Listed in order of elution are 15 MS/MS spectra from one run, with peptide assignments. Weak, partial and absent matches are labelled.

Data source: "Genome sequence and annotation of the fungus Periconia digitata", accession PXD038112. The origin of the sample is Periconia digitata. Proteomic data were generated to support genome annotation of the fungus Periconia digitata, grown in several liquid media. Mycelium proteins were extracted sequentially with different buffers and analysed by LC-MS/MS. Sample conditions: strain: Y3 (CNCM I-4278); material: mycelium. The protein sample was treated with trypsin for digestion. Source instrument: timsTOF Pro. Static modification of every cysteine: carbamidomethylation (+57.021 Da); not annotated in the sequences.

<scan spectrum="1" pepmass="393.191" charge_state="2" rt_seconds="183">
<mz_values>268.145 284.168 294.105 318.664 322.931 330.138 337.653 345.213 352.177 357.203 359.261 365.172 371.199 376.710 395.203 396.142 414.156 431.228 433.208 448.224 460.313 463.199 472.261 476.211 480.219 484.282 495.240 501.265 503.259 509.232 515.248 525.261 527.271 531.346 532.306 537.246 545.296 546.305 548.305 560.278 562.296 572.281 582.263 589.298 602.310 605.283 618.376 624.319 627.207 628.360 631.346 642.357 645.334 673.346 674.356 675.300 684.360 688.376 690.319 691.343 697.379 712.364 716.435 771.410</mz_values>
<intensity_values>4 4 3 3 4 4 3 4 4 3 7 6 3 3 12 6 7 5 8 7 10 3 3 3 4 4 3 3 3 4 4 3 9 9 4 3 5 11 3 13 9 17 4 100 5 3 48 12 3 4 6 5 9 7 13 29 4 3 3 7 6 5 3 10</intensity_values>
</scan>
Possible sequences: no peptide assigned

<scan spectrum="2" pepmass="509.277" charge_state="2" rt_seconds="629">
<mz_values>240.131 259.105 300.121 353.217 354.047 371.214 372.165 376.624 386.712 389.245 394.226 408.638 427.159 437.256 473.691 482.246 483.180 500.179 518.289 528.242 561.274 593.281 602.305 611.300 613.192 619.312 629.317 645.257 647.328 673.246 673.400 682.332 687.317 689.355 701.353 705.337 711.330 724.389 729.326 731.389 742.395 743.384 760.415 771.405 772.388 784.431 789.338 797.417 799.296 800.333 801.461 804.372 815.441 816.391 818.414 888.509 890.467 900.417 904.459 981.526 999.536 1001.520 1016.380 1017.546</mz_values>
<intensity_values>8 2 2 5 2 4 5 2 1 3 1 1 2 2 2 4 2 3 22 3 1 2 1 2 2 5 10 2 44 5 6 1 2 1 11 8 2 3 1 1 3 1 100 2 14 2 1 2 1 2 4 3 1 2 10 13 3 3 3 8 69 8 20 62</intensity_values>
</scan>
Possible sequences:
  EKLEEITR, confident
Bonds covered: 6 of 7
Organism: Periconia digitata
Order taken from the database: T7-R8
Fragment matches:
- 389.245: y3
- 518.289: y4
- 647.328: y5
- 760.415: y6
- 888.509: y7
- 629.317: b5
- 742.395: b6
- 743.384: y6-NH3
- 240.131: b2-H2O
- 353.217: b3-H2O
- 611.300: b5-H2O
- 724.389: b6-H2O
- 1017.546: prec

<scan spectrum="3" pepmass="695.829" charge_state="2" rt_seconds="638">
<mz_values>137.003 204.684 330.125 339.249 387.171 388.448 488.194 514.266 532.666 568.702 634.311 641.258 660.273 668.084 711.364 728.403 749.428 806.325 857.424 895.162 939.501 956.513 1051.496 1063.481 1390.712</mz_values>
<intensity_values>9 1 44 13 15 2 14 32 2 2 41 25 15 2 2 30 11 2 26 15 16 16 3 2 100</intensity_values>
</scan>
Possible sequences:
  GWSFRENTTHR, unlikely
Fragment matches:
- 514.266: y4
- 634.311: b5

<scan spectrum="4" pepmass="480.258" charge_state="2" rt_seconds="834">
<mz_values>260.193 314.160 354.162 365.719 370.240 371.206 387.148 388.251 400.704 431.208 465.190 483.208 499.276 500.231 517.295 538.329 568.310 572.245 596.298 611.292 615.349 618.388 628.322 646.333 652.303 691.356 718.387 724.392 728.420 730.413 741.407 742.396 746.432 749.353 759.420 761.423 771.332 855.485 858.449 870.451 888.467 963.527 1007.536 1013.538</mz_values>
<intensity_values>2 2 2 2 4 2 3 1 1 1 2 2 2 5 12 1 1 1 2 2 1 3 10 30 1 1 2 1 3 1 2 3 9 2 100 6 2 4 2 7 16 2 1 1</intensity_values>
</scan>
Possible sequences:
  EAELEQLK, unlikely
  EALEEQLK, unlikely
Fragment matches for the first candidate:
- 260.193: y2
- 388.251: y3
- 517.295: y4
- 759.420: y6
- 572.245: b5
- 370.240: y3-H2O
- 499.276: y4-H2O
- 741.407: y6-H2O
- 742.396: y6-NH3
- 371.206: y6-H2O++
- 500.231: internal ELEQ

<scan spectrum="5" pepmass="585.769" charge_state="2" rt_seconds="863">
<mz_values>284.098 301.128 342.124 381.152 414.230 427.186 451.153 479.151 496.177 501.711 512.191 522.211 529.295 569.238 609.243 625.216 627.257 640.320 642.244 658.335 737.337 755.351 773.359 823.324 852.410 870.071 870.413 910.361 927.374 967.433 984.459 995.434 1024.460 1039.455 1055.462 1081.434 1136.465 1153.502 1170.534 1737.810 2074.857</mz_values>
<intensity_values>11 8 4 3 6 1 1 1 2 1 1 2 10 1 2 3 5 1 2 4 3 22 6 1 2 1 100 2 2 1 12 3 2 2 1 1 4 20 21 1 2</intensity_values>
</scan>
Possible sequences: no confident match

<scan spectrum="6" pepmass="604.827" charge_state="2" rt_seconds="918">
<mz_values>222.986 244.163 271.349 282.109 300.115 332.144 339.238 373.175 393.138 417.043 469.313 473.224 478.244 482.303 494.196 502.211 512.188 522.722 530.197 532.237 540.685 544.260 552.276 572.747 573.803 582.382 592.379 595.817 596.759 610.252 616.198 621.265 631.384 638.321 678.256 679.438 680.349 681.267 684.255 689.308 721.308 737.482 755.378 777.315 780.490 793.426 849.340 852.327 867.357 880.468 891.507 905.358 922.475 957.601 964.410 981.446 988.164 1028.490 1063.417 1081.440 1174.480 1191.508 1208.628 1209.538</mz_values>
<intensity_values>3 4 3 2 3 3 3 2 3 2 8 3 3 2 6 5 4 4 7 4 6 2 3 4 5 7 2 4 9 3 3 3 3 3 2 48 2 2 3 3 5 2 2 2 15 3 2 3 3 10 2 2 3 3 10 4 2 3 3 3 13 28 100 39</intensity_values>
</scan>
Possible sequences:
  (pyro)-QSTETPLPKPK, likely
Fragment matches:
- 244.163: y2
- 469.313: y4
- 582.382: y5
- 679.438: y6
- 780.490: y7
- 300.115: b3
- 530.197: b5
- 891.507: y8-H2O
- 282.109: b3-H2O
- 512.188: b5-H2O
- 502.211: a5
- 595.817: prec-H2O++

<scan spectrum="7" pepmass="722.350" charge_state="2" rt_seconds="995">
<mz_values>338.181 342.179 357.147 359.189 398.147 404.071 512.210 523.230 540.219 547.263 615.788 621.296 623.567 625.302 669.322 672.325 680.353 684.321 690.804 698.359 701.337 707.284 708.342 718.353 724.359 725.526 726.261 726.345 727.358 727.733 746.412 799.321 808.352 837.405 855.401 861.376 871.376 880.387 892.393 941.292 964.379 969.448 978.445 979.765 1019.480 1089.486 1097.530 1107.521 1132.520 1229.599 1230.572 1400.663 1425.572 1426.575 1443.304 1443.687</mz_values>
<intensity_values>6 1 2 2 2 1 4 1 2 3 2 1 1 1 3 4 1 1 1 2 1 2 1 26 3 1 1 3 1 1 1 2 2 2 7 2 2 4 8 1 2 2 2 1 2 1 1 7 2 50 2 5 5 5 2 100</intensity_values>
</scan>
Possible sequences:
  TLPNYHPPADYR, likely
Fragment matches:
- 338.181: y2
- 621.296: y5
- 718.353: y6
- 855.401: y7
- 1132.520: y9
- 726.345: b6
- 701.337: y6-NH3
- 837.405: y7-H2O
- 708.342: b6-H2O
- 1089.486: b10-NH3
- 698.359: a6
- 1443.687: prec

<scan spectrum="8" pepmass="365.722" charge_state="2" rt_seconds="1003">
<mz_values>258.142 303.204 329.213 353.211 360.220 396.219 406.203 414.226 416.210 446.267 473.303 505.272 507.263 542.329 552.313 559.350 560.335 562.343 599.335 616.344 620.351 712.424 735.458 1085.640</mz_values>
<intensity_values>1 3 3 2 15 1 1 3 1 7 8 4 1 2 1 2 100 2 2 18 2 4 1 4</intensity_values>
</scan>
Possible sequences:
  GISLGVGK, probable
Bonds covered: 3 of 7
Organism: Periconia digitata
Order taken from the database: G1-I2, G5-K8
Fragment matches:
- 360.220: y4
- 473.303: y5
- 560.335: y6
- 258.142: b3
- 542.329: y6-H2O
- 353.211: b4-H2O

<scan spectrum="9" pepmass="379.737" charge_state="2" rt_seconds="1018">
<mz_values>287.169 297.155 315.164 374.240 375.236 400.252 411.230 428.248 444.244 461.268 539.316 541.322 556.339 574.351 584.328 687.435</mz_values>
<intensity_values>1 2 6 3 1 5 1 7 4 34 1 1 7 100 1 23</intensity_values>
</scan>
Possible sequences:
  ALLSNIK, probable
Bonds covered: 4 of 6
Organism: Periconia digitata
Order taken from the database: N5-K7
Fragment matches:
- 374.240: y3
- 461.268: y4
- 574.351: y5
- 687.435: y6
- 444.244: y4-NH3
- 556.339: y5-H2O
- 297.155: internal LSN-H2O
- 315.164: internal LSN
- 428.248: internal LLSN

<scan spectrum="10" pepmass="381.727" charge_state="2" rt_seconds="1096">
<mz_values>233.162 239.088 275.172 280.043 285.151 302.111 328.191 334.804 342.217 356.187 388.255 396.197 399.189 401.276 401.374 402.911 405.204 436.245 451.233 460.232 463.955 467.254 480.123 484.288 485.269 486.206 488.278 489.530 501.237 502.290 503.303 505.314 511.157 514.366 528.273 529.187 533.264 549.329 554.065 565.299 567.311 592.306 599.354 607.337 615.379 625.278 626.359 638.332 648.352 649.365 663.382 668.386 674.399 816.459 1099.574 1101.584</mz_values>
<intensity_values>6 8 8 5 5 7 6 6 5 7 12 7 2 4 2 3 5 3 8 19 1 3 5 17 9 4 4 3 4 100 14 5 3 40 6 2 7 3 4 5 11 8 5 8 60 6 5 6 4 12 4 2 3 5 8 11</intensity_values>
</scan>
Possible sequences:
  FINLGAK, likely
Fragment matches:
- 275.172: y3
- 388.255: y4
- 502.290: y5
- 615.379: y6
- 488.278: b4
- 485.269: y5-NH3
- 528.273: b5-NH3
- 233.162: a2

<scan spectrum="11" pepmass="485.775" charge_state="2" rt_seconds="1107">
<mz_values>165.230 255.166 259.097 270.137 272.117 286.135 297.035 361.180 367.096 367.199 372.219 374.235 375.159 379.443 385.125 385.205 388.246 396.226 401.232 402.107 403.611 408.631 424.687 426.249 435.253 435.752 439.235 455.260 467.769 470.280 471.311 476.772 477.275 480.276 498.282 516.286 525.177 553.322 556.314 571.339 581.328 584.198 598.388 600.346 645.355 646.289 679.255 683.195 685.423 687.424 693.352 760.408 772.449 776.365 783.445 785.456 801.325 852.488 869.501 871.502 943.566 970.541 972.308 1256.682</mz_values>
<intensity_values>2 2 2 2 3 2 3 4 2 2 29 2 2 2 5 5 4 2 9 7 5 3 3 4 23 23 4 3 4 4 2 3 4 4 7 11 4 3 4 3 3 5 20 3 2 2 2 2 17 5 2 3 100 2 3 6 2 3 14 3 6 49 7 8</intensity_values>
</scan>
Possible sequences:
  TPSSLIPGAK, probable
Bonds covered: 5 of 9
Organism: Periconia digitata
Order taken from the database: P7-K10
Fragment matches:
- 372.219: y4
- 598.388: y6
- 685.423: y7
- 772.449: y8
- 869.501: y9
- 435.253: y9++
- 286.135: b3
- 852.488: y9-NH3
- 426.249: y9-H2O++
- 581.328: b6-H2O
- 476.772: prec-H2O++
- 970.541: prec
- 385.205: internal PSSL
- 435.752: y9++ 13C

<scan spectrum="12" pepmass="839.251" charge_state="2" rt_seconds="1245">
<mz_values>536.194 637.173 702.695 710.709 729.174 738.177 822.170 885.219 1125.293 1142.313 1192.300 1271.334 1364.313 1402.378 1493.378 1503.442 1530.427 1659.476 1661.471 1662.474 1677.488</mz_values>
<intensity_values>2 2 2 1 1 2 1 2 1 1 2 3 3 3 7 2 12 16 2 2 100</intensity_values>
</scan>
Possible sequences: no reliable match

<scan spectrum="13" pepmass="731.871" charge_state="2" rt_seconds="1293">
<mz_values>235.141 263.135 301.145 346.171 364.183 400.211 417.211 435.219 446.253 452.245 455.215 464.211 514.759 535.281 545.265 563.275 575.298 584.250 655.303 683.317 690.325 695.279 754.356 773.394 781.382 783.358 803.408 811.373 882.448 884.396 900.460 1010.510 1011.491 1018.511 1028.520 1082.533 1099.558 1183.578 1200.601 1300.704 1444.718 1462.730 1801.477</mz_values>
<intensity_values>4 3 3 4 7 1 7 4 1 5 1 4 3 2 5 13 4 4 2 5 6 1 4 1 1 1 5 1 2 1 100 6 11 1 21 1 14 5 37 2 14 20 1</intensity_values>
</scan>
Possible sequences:
  TYIGQPVFGSEHK, possible
Fragment matches:
- 803.408: y7
- 900.460: y8
- 1028.520: y9
- 514.759: y9++
- 435.219: b4
- 563.275: b5
- 882.448: y8-H2O
- 1010.510: y9-H2O
- 1011.491: y9-NH3
- 417.211: b4-H2O
- 545.265: b5-H2O
- 1462.730: prec

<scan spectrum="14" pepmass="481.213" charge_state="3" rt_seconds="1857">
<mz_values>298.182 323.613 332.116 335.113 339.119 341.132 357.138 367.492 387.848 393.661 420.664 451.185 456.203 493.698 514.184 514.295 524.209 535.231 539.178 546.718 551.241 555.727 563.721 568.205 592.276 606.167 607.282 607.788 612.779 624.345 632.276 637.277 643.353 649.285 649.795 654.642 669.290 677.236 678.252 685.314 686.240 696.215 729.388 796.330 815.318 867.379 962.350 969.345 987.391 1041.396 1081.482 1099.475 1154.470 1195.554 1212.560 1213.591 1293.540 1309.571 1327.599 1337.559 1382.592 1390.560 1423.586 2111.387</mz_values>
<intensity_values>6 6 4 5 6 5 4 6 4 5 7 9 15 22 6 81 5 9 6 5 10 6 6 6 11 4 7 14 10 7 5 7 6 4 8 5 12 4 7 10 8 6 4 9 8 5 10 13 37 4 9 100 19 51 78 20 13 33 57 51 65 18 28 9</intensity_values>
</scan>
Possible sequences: unknown

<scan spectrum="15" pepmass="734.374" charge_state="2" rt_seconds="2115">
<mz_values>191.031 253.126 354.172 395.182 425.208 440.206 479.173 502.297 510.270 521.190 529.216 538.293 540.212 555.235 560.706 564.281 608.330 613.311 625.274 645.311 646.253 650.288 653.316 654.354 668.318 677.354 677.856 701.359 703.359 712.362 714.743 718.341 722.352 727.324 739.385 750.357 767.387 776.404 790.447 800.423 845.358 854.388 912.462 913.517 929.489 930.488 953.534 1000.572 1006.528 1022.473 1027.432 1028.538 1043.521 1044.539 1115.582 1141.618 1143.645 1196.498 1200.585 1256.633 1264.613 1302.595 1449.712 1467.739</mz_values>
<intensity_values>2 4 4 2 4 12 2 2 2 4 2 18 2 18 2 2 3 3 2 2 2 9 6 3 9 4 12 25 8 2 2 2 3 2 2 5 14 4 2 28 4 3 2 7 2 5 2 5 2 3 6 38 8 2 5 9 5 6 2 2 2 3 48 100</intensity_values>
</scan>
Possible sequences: unknown